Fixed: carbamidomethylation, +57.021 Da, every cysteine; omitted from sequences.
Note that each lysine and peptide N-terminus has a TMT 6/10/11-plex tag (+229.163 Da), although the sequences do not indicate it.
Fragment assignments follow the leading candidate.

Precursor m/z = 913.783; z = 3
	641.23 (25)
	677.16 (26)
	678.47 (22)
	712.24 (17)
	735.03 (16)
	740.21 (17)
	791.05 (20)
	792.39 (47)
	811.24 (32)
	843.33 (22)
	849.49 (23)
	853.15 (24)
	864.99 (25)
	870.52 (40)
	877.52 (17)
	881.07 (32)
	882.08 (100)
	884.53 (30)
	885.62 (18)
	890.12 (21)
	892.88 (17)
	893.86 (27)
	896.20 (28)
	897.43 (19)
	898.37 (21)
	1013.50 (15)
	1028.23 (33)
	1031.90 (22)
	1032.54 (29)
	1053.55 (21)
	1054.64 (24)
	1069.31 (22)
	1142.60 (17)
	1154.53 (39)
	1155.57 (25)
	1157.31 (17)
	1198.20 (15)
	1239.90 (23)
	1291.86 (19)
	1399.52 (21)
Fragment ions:
740.21 → y6
811.24 → y7
1053.55 → y9
1154.53 → y10
735.03 → y13^2
641.23 → b4
712.24 → b5
884.53 → b7
1013.50 → b8
1142.60 → b9
1399.52 → b12
1198.20 → b20^2
885.62 → b7 13C
1155.57 → y10 13C
Leading candidate: AQLVAGDEEEAGWTELAEHEVAR
Posterior probability: 99%
Mods: only the fixed ones
Protein match: Hermansky-Pudlak syndrome 6 protein homolog (HPS6, A0A8D0VMF5)
Position in protein: 470-492
Organism: Sus scrofa
Order taken from the database: A1-V4, G6-D7, A11-G12, E15-L16, E18-E20, V21-R23

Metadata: Source species: Sus scrofa domesticus. Conditions of this sample: material: lung tissue; tmt mix: control and hydrogen sulfide inhalation lung samples; fraction: fraction 4. Enzyme used for proteolysis: trypsin. MS/MS on Orbitrap Fusion Lumos, fragmentation by CID. Low-resolution MS/MS; allow 0.5 m/z on fragment masses.